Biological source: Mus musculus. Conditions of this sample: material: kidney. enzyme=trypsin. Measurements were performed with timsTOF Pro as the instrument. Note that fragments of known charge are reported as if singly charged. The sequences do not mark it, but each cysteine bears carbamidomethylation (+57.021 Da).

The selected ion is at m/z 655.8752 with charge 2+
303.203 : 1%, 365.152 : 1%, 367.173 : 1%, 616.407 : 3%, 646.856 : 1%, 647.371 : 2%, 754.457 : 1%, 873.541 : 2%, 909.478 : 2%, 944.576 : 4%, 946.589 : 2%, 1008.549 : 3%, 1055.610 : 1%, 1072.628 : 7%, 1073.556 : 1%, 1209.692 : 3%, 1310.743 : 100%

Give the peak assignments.
303.203: y(3)+, 367.173: b(3)+, 616.407: y(5)+, 873.541: y(8)+, 909.478: b(8)+, 944.576: y(9)+, 1008.549: b(9)+, 1055.610: y(10)-NH3+, 1072.628: y(10)+, 1209.692: y(11)+, 1310.743: precursor+

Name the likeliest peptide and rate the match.
THQASVAK(hib)VVGK
Estimated probability: 90%

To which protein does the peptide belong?
Tripeptidyl-peptidase 1 (Tpp1, O89023), residues 251 to 262 (shared; other genes: 1).

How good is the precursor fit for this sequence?
Theoretical m/z 655.8750; mass error +0.3 ppm.